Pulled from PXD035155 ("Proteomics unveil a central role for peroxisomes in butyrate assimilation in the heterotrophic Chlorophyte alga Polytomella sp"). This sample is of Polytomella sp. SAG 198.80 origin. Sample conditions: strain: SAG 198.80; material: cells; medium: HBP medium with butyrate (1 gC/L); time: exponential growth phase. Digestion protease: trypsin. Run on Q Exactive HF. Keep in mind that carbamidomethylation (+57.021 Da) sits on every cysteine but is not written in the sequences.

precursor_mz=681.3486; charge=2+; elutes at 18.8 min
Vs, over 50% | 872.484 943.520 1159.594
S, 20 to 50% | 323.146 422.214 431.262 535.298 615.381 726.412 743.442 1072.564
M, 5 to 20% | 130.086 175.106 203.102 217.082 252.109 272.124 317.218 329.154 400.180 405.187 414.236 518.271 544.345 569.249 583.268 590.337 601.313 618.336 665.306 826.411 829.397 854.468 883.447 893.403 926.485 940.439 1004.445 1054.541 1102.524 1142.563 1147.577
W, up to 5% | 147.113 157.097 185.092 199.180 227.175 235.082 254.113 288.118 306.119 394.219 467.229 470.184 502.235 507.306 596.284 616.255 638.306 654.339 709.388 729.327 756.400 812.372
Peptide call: TTSEAEQAINGLK [99%]
Modifications: none
Chemical formula: C56H96N16O23
Intensity explained: 60%
Backbone bonds with an ion: 10 of 12
Neutral mass: 1360.683 Da
Stretches of unproven order: G11-L12
Peak labels:
| m/z | ion |
|---|---|
| 147.113 | y1+ |
| 317.218 | y3+ |
| 431.262 | y4+ |
| 544.345 | y5+ |
| 615.381 | y6+ |
| 743.442 | y7+ |
| 872.484 | y8+ |
| 943.520 | y9+ |
| 1072.564 | y10+ |
| 1159.594 | y11+ |
| 203.102 | b2+ |
| 130.086 | y1-NH3+ |
| 414.236 | y4-NH3+ |
| 726.412 | y7-NH3+ |
| 854.468 | y8-H2O+ |
| 926.485 | y9-NH3+ |
| 1142.563 | y11-NH3+ |
| 185.092 | b2-H2O+ |
| 272.124 | b3-H2O+ |
| 175.106 | a2+ |
| 217.082 | internal-SE |
| 288.118 | internal-SEA |
| 400.180 | internal-AEQA |